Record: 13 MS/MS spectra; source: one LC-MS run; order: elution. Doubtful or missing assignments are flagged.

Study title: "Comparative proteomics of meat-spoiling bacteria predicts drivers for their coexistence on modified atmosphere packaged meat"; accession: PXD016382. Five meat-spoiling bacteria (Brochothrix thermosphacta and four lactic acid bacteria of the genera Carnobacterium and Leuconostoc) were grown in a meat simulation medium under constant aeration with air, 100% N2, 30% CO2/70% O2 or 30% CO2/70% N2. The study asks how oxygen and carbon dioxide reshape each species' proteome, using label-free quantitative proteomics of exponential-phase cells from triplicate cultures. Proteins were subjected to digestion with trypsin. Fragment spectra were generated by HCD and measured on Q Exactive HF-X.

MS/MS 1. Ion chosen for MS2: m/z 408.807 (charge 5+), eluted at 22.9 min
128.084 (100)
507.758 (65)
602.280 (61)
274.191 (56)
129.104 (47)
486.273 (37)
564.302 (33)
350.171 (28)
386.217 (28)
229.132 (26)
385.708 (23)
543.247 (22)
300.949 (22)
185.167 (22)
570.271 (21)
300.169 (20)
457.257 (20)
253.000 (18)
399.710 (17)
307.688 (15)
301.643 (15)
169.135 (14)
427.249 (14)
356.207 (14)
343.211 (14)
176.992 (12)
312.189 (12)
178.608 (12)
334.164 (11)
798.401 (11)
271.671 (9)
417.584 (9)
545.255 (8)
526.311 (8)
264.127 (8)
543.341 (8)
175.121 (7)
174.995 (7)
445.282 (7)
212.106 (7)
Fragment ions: no ion series assigned
Hits: no reliable match

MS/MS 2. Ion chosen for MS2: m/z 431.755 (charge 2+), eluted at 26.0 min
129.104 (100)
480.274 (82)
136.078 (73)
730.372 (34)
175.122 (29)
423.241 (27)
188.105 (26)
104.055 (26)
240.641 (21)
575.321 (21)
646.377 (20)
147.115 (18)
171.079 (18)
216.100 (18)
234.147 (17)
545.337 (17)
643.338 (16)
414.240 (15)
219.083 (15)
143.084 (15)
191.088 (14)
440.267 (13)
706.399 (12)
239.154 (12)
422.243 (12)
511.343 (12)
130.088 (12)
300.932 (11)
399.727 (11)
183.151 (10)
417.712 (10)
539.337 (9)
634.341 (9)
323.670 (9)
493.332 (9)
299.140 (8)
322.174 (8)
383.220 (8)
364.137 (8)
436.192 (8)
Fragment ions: no ion series assigned
Hits: no confident match

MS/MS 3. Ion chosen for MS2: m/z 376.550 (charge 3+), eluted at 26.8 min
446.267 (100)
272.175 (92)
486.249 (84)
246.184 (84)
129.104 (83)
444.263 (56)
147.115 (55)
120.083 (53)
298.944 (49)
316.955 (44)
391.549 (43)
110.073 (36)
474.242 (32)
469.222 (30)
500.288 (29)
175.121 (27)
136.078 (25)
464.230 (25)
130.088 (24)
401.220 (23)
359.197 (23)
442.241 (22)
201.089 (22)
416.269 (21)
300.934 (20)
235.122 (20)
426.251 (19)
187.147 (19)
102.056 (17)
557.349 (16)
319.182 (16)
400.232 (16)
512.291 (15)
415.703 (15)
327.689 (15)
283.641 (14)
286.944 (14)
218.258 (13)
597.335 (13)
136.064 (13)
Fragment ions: 102.056 (imm(E)), 130.088 (y1-NH3), 147.115 (y1), 246.184 (y2), 283.641 (b5-NH3^2+), 446.267 (y4), 469.222 (b4-NH3), 486.249 (b4)
Hits: {"NTRNPVAEVK": 0.70}

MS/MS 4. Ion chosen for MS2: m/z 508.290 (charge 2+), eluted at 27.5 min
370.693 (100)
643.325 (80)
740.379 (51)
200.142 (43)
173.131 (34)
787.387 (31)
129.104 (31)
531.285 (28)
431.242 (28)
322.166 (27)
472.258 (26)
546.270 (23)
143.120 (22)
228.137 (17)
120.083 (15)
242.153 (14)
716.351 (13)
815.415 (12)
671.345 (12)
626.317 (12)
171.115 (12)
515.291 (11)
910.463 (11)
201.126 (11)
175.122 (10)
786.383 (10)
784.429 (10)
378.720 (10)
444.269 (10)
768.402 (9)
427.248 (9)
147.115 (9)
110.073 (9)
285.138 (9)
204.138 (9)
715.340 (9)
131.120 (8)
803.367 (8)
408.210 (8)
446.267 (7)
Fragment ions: no ion series assigned
Hits: no confident match

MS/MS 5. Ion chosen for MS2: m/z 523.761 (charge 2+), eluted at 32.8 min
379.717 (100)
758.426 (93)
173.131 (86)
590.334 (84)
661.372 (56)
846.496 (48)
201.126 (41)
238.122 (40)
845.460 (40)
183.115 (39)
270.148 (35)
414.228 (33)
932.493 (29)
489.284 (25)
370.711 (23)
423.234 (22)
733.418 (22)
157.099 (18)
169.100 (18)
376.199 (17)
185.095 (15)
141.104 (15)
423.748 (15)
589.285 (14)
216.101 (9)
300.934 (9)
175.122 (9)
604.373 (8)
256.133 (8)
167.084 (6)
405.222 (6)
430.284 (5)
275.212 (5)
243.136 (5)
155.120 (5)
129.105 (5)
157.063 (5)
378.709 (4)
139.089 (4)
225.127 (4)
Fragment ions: no ion series assigned
Hits: none found

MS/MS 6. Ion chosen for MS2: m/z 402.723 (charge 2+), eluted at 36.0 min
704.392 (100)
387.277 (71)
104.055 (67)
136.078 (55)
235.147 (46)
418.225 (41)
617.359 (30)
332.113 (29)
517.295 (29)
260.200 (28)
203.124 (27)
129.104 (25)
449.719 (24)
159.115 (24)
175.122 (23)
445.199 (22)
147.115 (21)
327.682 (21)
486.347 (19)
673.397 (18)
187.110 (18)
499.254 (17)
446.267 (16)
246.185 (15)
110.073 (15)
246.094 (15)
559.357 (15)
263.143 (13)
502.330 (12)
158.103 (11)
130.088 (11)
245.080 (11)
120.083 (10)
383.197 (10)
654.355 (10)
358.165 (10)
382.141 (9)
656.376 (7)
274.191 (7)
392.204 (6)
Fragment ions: 104.055 (imm(M)), 129.104 (y1-H2O), 130.088 (y1-NH3), 147.115 (y1), 246.094 (b2), 246.185 (y2), 446.267 (y4), 559.357 (y5), 656.376 (y6-NH3), 673.397 (y6)
Hits: {"MNIAEVK": 0.90}
Modifications: none
Cleavages seen: 5 of 6
Stretches of unproven order: A4-E5

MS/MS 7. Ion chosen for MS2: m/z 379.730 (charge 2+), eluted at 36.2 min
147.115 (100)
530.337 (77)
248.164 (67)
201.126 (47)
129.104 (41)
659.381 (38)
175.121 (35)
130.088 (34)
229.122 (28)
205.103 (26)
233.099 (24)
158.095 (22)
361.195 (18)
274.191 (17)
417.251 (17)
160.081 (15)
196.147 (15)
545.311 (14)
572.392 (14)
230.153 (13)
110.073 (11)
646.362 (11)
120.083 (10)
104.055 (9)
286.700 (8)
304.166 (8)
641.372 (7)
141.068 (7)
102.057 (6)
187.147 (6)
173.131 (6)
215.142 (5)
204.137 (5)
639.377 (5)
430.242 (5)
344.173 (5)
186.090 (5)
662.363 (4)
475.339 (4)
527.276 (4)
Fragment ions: 129.104 (y1-H2O), 130.088 (y1-NH3), 147.115 (y1), 201.126 (a2), 204.137 (y2), 229.122 (b2), 417.251 (y4), 530.337 (y5)
Hits: {"DIIVNGK": 0.60}

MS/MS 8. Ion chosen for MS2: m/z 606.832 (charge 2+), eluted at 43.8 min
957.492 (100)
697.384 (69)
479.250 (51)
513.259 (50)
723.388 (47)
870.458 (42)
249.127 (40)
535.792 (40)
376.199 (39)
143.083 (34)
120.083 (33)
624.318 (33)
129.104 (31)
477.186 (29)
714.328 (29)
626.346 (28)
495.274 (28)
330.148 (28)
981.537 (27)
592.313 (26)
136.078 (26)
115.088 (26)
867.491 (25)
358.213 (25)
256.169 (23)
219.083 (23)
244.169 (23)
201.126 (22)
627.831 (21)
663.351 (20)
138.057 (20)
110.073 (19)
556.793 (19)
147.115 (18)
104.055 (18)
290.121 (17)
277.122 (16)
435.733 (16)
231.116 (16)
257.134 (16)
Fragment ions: no ion series assigned
Hits: unidentified

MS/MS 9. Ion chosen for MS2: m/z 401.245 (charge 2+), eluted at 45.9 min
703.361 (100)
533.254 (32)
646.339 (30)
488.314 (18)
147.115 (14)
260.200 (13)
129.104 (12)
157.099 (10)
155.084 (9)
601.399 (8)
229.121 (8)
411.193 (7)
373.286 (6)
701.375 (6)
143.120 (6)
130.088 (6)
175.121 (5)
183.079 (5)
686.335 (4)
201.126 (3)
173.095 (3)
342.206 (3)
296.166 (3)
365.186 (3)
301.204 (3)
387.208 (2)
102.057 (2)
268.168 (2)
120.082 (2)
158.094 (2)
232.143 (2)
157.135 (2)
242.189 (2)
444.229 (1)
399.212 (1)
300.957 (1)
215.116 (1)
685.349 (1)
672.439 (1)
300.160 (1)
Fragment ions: 102.057 (a1), 129.104 (y1-H2O), 130.088 (y1-NH3), 147.115 (y1), 173.095 (a2), 183.079 (b2-H2O), 242.189 (y2-H2O), 260.200 (y2), 296.166 (b3-H2O), 300.160 (internal ALD), 301.204 (y5^2+), 342.206 (internal LDI), 373.286 (y3), 411.193 (b4-H2O), 488.314 (y4), 601.399 (y5), 672.439 (y6)
Hits: {"EALDILK": 0.98}
Modifications: none
Cleavages seen: 6 of 6
Stretches of unproven order: none

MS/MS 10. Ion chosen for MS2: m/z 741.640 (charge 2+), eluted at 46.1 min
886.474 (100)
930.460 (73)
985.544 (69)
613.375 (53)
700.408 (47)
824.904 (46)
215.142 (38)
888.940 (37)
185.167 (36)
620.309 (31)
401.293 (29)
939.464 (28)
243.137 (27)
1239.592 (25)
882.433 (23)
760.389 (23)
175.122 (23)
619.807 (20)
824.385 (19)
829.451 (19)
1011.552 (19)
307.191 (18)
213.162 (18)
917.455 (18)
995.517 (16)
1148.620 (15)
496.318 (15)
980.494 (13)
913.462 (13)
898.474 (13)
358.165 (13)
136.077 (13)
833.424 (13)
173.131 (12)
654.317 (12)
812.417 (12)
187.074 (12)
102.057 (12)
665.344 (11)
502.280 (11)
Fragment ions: no ion series assigned
Hits: none found

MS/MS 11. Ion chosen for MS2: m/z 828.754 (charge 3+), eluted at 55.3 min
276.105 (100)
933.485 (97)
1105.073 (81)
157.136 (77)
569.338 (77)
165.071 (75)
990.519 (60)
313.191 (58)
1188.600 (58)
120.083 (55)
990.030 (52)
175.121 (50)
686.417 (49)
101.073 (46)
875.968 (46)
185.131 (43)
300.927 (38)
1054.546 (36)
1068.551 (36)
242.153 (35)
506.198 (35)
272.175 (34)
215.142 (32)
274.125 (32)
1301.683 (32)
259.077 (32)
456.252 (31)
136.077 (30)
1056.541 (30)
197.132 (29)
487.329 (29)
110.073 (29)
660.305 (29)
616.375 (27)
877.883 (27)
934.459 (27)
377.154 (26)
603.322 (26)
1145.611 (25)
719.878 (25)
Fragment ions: no ion series assigned
Hits: unidentified

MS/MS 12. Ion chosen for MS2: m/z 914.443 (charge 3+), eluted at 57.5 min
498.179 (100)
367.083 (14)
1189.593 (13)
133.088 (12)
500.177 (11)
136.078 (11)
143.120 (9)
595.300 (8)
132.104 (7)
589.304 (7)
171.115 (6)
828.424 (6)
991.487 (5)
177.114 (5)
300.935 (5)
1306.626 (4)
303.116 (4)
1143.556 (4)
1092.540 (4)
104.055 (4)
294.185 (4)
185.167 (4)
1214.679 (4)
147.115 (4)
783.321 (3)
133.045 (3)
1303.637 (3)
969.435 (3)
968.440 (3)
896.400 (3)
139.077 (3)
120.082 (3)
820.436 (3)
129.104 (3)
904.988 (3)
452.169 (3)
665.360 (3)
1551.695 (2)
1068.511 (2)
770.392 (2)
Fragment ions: no ion series assigned
Hits: unknown

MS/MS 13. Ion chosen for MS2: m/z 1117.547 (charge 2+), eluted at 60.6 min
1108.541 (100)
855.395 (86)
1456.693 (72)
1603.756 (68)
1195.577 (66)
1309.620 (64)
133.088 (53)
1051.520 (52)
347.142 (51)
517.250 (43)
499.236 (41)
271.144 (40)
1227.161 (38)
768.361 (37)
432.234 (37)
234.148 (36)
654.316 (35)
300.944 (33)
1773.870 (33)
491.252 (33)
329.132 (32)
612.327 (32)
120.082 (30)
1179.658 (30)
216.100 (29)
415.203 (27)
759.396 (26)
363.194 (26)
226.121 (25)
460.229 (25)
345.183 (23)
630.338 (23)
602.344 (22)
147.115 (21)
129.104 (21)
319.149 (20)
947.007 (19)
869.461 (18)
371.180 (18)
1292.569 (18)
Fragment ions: no ion series assigned
Hits: unassigned